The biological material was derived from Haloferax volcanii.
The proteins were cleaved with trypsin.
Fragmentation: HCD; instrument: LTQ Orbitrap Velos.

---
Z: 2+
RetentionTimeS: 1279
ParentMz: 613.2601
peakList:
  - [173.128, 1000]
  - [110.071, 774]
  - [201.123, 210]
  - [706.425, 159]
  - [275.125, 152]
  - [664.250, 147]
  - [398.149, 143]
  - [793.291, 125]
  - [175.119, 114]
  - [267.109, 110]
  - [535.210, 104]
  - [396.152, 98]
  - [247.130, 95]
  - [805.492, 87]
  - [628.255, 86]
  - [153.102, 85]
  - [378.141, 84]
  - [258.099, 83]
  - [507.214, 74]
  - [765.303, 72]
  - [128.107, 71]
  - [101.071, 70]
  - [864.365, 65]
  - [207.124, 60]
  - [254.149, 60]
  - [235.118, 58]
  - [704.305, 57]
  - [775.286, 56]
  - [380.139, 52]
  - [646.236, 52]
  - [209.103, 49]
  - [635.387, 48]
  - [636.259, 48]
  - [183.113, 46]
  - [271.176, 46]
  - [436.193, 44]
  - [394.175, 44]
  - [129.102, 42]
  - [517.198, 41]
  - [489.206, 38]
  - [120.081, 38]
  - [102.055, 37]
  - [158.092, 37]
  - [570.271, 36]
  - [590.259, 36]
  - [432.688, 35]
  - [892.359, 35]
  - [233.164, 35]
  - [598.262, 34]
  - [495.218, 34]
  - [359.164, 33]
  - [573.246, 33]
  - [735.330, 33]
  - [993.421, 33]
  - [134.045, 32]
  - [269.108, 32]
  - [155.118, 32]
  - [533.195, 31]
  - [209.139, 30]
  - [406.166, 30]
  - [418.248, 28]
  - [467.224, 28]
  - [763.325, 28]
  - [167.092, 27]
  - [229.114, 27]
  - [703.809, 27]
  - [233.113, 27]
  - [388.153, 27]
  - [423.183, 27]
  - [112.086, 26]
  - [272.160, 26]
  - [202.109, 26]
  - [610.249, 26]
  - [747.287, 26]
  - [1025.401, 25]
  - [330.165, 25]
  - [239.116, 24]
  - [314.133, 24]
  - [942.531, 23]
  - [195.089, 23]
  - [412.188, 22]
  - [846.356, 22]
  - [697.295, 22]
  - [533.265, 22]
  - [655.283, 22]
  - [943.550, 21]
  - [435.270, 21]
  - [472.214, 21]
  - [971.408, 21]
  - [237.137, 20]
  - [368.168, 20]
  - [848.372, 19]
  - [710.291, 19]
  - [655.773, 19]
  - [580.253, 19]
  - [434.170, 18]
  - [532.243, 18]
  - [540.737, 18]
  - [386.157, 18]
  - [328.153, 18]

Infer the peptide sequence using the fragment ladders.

In neutral form, the 2+ precursor at m/z 613.2601 has a mass of 1224.506 Da.

y ions read from the C-terminal end; the starting point is water plus a proton (19.018):
y1 134.045: +115.027 = D
y2 233.113: +99.068 = V
y(n) 628.255: +395.142 = a gap (residues unknown)
y(n) 765.303: +137.048 = H
y(n) 1025.401: +260.098 = a gap, perhaps E + M, or P + Y
Beyond the last y ion, up to the whole peptide (MH+): 200.11 = a gap, perhaps L/I + S, or T + V

b series, read from the N-terminus, starting from a proton (1.007):
b2 201.123: +200.116 = a gap, perhaps L/I + S, or T + V
b3 330.165: +129.042 = E
b5 598.262: +268.097 = a gap, perhaps H + M
b6 735.330: +137.068 = H
b7 864.365: +129.035 = E
b8 993.421: +129.056 = E
Going from the last b ion to the whole peptide (MH+ minus water): 214.08 = a gap, perhaps D + V

b 330.165 plus y 765.303 differs from the neutral mass plus two protons by 131.05 = M

So far the sequence reads [200.116 Da]EMHHEEVD, with masses in place of the unread parts.

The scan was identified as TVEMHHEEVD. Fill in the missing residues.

TV weighs 200.116, for the gap of 200.116.
Its calculated mass is 1224.508 Da, and the precursor gives 1224.506.

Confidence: secure
Assignments: 134.045 is y1, 233.113 is y2, 628.255 is y5, 765.303 is y6, 1025.401 is y8, 201.123 is b2, 330.165 is b3, 598.262 is b5, 735.330 is b6, 368.168 is b6²⁺, 864.365 is b7, 432.688 is b7²⁺, 993.421 is b8, 610.249 is y5-H2O, 183.113 is b2-H2O, 580.253 is b5-H2O, 359.164 is b6-H2O²⁺, 846.356 is b7-H2O, 173.128 is a2, 570.271 is a5, 239.116 is int. HE-CO, 247.130 is int. HH-CO, 267.109 is int. HE, 269.108 is int. MH, 275.125 is int. HH, 378.141 is int. HEE-H2O, 380.139 is int. EMH-H2O, 396.152 is int. HEE, 398.149 is int. EMH, 406.166 is int. MHH, 495.218 is int. HEEV, 535.210 is int. EMHH, 102.055 is immonium E, 110.071 is immonium H